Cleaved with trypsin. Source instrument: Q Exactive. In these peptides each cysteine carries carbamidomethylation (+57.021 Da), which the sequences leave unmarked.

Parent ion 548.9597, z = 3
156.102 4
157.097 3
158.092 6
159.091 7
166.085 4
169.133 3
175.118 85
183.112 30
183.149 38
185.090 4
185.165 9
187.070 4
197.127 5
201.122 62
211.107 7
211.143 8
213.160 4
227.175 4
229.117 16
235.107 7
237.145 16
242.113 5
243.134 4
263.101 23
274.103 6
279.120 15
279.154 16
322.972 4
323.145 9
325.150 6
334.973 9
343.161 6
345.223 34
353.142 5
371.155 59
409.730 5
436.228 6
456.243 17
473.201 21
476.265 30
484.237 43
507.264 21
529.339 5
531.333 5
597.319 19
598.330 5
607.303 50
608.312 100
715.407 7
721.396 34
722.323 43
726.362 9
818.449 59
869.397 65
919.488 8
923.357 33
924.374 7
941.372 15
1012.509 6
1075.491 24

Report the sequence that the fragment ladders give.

Precursor: m/z 548.9597; charge: 3+; neutral mass: 1643.857 Da.

y series from the C-terminal end, starting value H2O + H+ (19.018):
y1 175.118: +156.100 = R
y3 436.228: +261.110 = a gap consistent with F + N
y4 507.264: +71.036 = A
y5 608.312: +101.048 = T
y6 721.396: +113.084 = L/I
y7 818.449: +97.053 = P
y8 919.488: +101.039 = T
Between the last y ion and the whole peptide (MH+): 725.38 = unidentified residues

Start at 1.007 (a proton) and follow the b series from the N-terminus:
b2 185.090: +184.083 = a gap consistent with P + S
b3 242.113: +57.023 = G
b4 371.155: +129.042 = E
b5 484.237: +113.082 = L/I
b6 597.319: +113.082 = L/I
b7 726.362: +129.043 = E

What the steps support is <gap 184.083>GELLETPLTA<gap 261.110>R; they leave the rest open. L = Leu or Ile.

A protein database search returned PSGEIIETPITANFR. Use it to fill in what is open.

Gap 184.083 -> PS (184.085)
Gap 261.110 -> NF (261.111)
Calculated mass 1643.852 Da; observed 1643.857 Da.

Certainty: near certain
Fragment assignments: y1 at 175.118, y3 at 436.228, y4 at 507.264, y5 at 608.312, y6 at 721.396, y7 at 818.449, y7^2 at 409.730, y8 at 919.488, b2 at 185.090, b3 at 242.113, b4 at 371.155, b5 at 484.237, b6 at 597.319, b7 at 726.362, y1-17 at 158.092, b4-18 at 353.142, a2 at 157.097, a4 at 343.161, a5 at 456.243, internal-PI-28 at 183.149, internal-GE at 187.070, internal-PI at 211.143, internal-II at 227.175, internal-EI at 243.134, internal-SGE at 274.103